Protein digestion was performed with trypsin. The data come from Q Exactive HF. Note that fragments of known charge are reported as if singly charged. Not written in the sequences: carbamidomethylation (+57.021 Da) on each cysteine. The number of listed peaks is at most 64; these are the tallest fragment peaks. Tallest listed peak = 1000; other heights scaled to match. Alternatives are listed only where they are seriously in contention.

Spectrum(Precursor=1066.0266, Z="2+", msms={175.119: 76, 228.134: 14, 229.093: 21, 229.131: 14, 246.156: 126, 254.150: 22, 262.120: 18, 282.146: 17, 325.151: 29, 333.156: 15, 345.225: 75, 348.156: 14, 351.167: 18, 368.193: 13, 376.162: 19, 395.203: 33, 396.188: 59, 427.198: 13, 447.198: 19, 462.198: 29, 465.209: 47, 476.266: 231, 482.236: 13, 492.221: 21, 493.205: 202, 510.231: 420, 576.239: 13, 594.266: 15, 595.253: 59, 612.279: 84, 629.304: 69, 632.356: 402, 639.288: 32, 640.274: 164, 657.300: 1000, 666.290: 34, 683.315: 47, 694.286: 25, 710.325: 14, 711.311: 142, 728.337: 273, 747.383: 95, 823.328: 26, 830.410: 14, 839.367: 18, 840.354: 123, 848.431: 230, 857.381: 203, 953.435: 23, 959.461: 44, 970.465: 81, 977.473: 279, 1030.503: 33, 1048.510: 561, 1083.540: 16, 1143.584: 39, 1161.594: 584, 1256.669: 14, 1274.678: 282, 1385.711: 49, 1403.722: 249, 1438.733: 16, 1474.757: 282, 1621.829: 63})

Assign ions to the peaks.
{"y1": 175.119, "y2": 246.156, "y3": 345.225, "y4": 476.266, "y6": 632.356, "y7": 747.383, "y8": 848.431, "y9": 977.473, "y10": 1048.510, "y11": 1161.594, "y12": 1274.678, "y13": 1403.722, "y14": 1474.757, "y15": 1621.829, "b3": 282.146, "b4": 396.188, "b5": 510.231, "b6": 657.300, "b7": 728.337, "b8": 857.381, "b9": 970.465, "b10": 1083.540, "y2-NH3": 229.131, "y9-H2O": 959.461, "y10-H2O": 1030.503, "y11-H2O": 1143.584, "y12-H2O": 1256.669, "y13-H2O": 1385.711, "b5-H2O": 492.221, "b5-NH3": 493.205, "b6-H2O": 639.288, "b6-NH3": 640.274, "b7-H2O": 710.325, "b7-NH3": 711.311, "b8-H2O": 839.367, "b8-NH3": 840.354, "b9-NH3": 953.435, "a3": 254.150, "a4": 368.193, "a5": 482.236, "a6": 629.304, "int(LN)": 228.134, "int(NN)": 229.093, "int(NF)": 262.120, "int(NFA)": 333.156, "int(FAE)": 348.156, "int(NNF)": 376.162, "int(NNFA)": 447.198, "int(NFAE)": 462.198}

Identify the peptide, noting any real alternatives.
[Gln->pyro-Glu]-QGLNNFAEILAETDGVMVAR (prob. 99%)